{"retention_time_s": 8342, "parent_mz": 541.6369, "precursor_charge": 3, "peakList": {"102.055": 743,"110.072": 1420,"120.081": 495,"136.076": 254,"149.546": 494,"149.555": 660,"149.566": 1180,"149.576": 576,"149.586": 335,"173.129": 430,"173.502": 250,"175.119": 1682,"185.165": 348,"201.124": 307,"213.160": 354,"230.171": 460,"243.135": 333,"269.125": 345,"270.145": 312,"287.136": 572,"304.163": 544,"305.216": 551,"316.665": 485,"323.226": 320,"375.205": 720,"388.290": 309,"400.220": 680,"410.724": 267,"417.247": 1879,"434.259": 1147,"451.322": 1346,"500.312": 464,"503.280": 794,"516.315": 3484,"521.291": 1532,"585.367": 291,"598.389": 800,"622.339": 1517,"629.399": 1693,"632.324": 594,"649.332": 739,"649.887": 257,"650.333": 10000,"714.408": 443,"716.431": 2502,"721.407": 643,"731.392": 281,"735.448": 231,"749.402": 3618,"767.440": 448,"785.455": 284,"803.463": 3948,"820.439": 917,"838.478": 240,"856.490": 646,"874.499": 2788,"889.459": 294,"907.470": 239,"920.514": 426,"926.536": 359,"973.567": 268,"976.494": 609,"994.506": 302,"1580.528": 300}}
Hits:
1. [+304.2071]-ESEVASSLVLER - 0.99
Chemical formula: C63[13C]7H120N16[15N]2O25
Monoisotopic mass: 1621.8848 Da
Bond coverage: 11 of 11
Protein match: Single-stranded DNA-binding protein, mitochondrial (Ssbp1, Q9CYR0)
Location: 17-28
Neutral mass: 1621.889 Da
Peptide ends: one end was not made by the enzyme
Fragment ions:
b3 650.333
y7 803.463
b4 749.402
y4 516.315
y8 874.499
y6 716.431
y3 417.247
y5 629.399
y1 175.119
b2 521.291
a3 622.339
b1 434.259
b5 820.439
b2-H2O 503.280
imm. E 102.055
y3-NH3 400.220
y8-H2O 856.490
a4 721.407
b7-H2O 976.494
b3-H2O 632.324
y2-NH3 287.136
cleaved tag 305.216
y2 304.163
internal SL-CO 173.129
internal LV 213.160
internal LV-CO 185.165
internal LE 243.135
internal SL 201.124
b7 994.506
b6-H2O 889.459
y7-H2O 785.455
b4-H2O 731.392
y9 973.567
b6 907.470

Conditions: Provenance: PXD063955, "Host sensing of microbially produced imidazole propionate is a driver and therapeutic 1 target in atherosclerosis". Biological source: Mus musculus. Enzyme used for proteolysis: trypsin. Setup: Orbitrap Fusion, HCD.